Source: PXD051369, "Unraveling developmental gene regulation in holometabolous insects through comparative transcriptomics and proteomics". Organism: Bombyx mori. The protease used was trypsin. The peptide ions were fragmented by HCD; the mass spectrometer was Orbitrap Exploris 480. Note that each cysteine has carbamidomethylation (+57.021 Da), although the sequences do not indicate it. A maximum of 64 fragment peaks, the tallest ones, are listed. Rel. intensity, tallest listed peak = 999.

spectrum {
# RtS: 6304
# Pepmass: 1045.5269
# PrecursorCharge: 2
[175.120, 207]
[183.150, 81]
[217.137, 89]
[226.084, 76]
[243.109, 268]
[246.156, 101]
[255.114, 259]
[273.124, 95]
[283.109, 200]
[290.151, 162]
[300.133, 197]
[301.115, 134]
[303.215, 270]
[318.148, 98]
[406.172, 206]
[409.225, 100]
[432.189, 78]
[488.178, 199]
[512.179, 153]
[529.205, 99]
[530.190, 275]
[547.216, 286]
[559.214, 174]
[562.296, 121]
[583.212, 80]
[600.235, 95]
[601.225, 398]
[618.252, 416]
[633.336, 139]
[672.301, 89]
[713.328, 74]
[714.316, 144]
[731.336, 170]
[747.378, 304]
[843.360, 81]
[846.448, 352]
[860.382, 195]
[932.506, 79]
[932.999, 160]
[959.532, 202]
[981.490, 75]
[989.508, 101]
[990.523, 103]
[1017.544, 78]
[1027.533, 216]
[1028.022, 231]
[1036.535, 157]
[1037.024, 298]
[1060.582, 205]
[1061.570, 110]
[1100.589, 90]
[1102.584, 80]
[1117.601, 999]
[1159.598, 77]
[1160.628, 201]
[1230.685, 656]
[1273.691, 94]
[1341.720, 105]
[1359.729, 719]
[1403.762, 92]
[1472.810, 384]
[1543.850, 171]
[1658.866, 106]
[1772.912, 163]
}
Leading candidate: no peptide assigned
Observed mass: 2089.039 Da